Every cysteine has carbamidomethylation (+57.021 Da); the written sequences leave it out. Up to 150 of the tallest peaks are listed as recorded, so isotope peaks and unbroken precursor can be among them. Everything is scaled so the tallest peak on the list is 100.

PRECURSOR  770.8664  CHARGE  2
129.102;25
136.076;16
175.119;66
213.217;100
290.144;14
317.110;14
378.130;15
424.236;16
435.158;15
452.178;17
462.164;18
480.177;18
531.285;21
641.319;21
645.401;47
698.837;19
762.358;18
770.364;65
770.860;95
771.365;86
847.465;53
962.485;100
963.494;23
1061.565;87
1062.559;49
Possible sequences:
#1 GSDGYVDSDKKVDR	very strong, 99%
Formula: C63H101N19O26
Calculated mass: 1539.7165 Da
Bonds covered: 9 of 13
Protein match: Selenoprotein W (DPMN_071657, A0A9D4BVY1)
Order not fixed by the main ion series: G1-S2, S8-D9, K10-V12
Peak labels: 136.08 imm. Y, 175.12 y1, 290.14 y2, 317.11 b4, 424.24 y7^2+, 452.18 a5, 462.16 b5-H2O, 480.18 b5, 531.29 y9^2+, 641.32 y11^2+, 645.40 y5, 698.84 y12^2+, 762.36 parent-NH3^2+, 847.47 y7, 962.49 y8, 963.49 y8 13C, 1061.57 y9, 1062.56 y9 13C

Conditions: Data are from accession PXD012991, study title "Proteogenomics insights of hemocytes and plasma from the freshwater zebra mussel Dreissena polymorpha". In terms of species, the sample is from Dreissena polymorpha. Proteogenomic study of zebra mussel hemolymph combining RNA-seq-derived protein databases with shotgun proteomics to discover immune proteins in hemocytes and plasma. Four hemolymph-derived protein samples were analysed. Peptides were generated by digestion with trypsin. MS instrument: Q Exactive.